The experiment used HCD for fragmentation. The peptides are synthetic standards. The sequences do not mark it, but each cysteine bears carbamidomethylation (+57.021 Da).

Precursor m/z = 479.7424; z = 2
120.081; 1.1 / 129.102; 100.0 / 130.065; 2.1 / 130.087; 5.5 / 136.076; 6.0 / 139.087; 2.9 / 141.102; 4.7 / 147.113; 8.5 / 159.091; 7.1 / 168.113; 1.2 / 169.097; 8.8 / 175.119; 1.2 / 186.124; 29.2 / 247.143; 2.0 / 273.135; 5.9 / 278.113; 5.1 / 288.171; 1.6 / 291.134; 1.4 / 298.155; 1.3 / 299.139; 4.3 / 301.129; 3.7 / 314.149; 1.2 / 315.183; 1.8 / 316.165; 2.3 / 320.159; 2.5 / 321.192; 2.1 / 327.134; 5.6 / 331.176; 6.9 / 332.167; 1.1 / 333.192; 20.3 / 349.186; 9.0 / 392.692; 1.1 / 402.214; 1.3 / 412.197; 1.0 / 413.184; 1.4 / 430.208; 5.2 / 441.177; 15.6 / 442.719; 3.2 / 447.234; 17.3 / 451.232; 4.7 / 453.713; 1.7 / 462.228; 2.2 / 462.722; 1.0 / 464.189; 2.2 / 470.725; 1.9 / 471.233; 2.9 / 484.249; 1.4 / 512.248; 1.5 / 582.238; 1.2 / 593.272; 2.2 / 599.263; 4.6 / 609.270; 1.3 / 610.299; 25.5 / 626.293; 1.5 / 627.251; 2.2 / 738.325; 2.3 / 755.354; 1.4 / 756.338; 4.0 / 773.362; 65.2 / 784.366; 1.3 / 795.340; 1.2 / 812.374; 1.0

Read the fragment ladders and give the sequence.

With m/z 479.7424 and charge 2+, the precursor has a neutral mass of 957.470 Da.

We read the y series from the C-terminus, starting from water plus a proton (19.018):
y1 147.113: +128.095 = K
y2 333.192: +186.079 = W
y3 447.234: +114.042 = N
y4 610.299: +163.065 = Y
y5 773.362: +163.063 = Y
Delta (MH+ - last y): 185.12 = a mass that would fit G + K

b series, read from the N-terminus, starting from a proton (1.007):
b2 186.124: +185.117 = a mass that would fit G + K
b3 349.186: +163.062 = Y
b4 512.248: +163.062 = Y
b5 626.293: +114.045 = N
b6 812.374: +186.081 = W
What remains between the final b ion and the whole peptide (MH+, less water)? 128.09 = K

That gives <185.117>YYNWK; these steps do not settle the rest.

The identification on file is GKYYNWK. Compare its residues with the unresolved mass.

GK accounts for the 185.117 gap (calc. 185.116).
Its calculated mass is 957.471 Da, and the precursor gives 957.470.

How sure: very strong, 99%
What each peak is: y1-H2O (129.102) | y5 (773.362) | b2 (186.124) | y4 (610.299) | y2 (333.192) | y3 (447.234) | int. YYN (441.177) | b3 (349.186) | b2-NH3 (169.097) | y1 (147.113) | imm. W (159.091) | b3-H2O (331.176) | imm. Y (136.076) | int. NW-CO (273.135) | int. YY (327.134) | y1-NH3 (130.087) | y3-NH3 (430.208) | int. YN (278.113) | y6²⁺ (451.232) | int. YY-CO (299.139) | y5-NH3 (756.338) | int. NW (301.129) | y6-NH3²⁺ (442.719) | parent-NH3²⁺ (471.233) | y2-NH3 (316.165) | int. YYNW (627.251) | int. YNW (464.189) | y4-NH3 (593.272) | a3 (321.192) | y2-H2O (315.183) | b5 (626.293) | b4 (512.248) | b5-NH3 (609.270) | b6-NH3 (795.340) | b2-H2O (168.113) | b6 (812.374)